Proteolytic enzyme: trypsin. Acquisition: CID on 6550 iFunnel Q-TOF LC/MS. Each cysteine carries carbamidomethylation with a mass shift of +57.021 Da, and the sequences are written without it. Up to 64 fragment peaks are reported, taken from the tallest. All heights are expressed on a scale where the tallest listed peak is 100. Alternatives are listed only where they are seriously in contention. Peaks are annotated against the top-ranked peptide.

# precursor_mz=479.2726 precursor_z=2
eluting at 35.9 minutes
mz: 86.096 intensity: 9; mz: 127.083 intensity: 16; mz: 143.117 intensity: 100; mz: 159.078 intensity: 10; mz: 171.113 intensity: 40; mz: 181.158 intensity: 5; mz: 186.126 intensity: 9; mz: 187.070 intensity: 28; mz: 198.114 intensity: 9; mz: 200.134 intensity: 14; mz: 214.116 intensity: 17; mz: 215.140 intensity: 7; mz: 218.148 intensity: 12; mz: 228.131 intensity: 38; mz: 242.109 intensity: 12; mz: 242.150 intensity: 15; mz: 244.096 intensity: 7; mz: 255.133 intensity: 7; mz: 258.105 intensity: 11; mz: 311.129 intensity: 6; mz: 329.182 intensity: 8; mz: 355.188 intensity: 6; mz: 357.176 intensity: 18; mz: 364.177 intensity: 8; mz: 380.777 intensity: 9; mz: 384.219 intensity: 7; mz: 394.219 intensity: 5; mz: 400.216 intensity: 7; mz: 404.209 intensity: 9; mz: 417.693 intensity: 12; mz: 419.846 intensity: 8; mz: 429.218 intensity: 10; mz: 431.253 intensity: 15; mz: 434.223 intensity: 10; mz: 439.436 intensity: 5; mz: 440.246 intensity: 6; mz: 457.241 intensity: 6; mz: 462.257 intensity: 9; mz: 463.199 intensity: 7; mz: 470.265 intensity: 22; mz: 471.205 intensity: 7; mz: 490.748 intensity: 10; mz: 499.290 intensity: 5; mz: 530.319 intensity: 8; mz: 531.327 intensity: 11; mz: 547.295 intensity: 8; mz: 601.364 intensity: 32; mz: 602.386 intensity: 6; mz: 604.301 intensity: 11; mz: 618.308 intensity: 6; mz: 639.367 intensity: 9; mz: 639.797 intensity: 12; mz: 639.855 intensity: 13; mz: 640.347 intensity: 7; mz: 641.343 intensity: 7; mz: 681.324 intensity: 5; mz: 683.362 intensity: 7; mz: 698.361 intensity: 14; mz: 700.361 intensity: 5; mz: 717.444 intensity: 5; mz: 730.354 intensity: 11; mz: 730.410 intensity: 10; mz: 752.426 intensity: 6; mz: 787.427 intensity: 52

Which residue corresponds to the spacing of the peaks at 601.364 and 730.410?
The match is glutamate (E): gap 129.046, residue mass 129.043.

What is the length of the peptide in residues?
Number of residues: 11.

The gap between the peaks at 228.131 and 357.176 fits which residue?
Between the peaks lies a gap of 129.045, matching glutamate (E), for which the residue mass is 129.043.

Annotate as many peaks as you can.
86.096  immonium L/I
143.117  a(2)
171.113  b(2)
187.070  int GE
214.116  int AAA
218.148  y(2)
228.131  b(3)
242.150  int AVA
329.182  a(4)
357.176  b(4)
394.219  y(9)^2
431.253  y(5)
470.265  parent-H2O^2
601.364  y(7)
730.410  y(8)
787.427  y(9)

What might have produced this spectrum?
- GLGEAVAAAAK 0.99

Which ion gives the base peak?
m/z 143.117 is due to a(2), that is, the first 2 residues (GL), charge 1+, minus CO.

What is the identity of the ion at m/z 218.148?
The peak at m/z 218.148 is assigned to y(2), which represents the last 2 residues (AK), charge 1+.